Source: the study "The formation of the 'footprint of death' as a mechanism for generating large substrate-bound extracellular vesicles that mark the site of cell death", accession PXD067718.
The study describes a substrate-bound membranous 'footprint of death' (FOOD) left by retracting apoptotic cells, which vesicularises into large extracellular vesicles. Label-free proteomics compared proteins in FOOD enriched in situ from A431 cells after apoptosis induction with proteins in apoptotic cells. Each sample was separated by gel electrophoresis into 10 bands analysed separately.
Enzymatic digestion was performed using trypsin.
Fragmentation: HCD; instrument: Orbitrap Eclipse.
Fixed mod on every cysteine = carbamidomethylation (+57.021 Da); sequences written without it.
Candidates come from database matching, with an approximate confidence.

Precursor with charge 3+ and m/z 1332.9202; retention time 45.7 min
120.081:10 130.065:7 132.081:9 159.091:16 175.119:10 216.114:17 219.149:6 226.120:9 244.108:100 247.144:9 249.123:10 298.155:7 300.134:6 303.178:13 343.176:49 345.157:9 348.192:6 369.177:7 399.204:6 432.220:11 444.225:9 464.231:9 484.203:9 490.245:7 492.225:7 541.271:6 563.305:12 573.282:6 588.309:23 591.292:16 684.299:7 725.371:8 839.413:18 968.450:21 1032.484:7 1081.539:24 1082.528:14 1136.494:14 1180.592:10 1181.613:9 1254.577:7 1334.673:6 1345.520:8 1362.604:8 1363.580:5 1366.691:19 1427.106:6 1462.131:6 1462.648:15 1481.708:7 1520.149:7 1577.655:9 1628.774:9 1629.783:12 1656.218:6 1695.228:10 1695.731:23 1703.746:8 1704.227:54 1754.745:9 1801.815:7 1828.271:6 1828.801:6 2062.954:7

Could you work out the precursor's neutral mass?
Neutral mass = 3 × (m/z − 1.00728) = 3995.739 Da.

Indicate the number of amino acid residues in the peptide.
35 residues long.

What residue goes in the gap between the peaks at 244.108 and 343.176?
Gap of 99.068 observed, consistent with residue mass 99.068 for valine (V).

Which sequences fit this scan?
GWVFTPGVDDAESECGLDNFGDFDWVIENHGVEQR 99%

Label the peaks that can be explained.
{"y1 +R": 175.119, "y2 +Q": 303.178, "y3 +E": 432.220, "y5 +GV": 588.309, "y6 +H": 725.371, "y7 +N": 839.413, "y8 +E": 968.450, "y9 +I": 1081.539, "y9^2+": 541.271, "y10 +V": 1180.592, "y11 +W": 1366.691, "y12 +D": 1481.708, "y13 +F": 1628.774, "y25^2+": 1462.131, "y30^2+": 1703.746, "b2 +GW": 244.108, "b3 +V": 343.176, "b4 +F": 490.245, "b5 +T": 591.292, "y30-17^2+": 1695.228, "b5-18": 573.282, "a2": 216.114, "internal-VF-28": 219.149, "internal-VF": 247.144, "internal-FT": 249.123, "internal-VFT": 348.192, "internal-PGVD": 369.177, "internal-PGVDD": 484.203, "immonium F": 120.081, "immonium W": 159.091, "y13 isotope": 1629.783, "y30-17^2+ isotope": 1695.731}

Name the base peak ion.
You are looking at b2 at m/z 244.108, which corresponds to the first 2 residues (GW), charge 1+.